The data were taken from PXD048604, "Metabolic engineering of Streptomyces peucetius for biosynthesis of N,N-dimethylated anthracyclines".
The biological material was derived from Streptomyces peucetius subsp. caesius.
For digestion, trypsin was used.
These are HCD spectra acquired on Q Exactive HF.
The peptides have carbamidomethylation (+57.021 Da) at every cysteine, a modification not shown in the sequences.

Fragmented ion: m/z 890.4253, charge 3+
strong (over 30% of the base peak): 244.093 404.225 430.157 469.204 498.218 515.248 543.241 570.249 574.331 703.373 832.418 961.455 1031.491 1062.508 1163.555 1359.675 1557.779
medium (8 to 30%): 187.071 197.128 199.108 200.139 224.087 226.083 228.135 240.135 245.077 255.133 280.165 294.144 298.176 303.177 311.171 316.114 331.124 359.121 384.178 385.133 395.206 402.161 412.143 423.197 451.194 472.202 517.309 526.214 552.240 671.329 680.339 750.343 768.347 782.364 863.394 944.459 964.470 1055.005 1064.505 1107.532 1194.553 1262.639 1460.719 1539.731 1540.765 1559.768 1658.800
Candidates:
1) ADENIPAAGGDTPTPVTTEEEGLTQR - high, 99%
Modified residues: none
Theoretical neutral mass: 2668.2464 Da
Mass error: +2.9 ppm
Share of listed intensity explained: 69%
Backbone bonds with an ion: 17 of 25
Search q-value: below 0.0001
Neutral mass: 2668.254 Da
Peak labels:
y10 1163.555
y12 1359.675
b5 543.241
y5 574.331
b4 430.157
int(PAAGGD) 469.204
y14 1557.779
y6 703.373
y9 1062.508
int(EN) 244.093
a5 515.248
y3 404.225
y8 961.455
y7 832.418
b5-NH3 526.214
b2 187.071
y12^2 680.339
int(EN-H2O) 226.083
int(DEN) 359.121
int(PV) 197.128
int(PAA) 240.135
y2 303.177
b3 316.114
int(TPV) 298.176
y18^2 944.459
y21-H2O^2 1055.005
int(NI-CO) 200.139
int(DE) 245.077
a4 402.161
int(TP) 199.108
b8 782.364
y12-H2O^2 671.329
y4 517.309
int(GGDT) 331.124
int(NI) 228.135
int(DENI) 472.202
int(TPV-H2O) 280.165
b4-H2O 412.143
y13 1460.719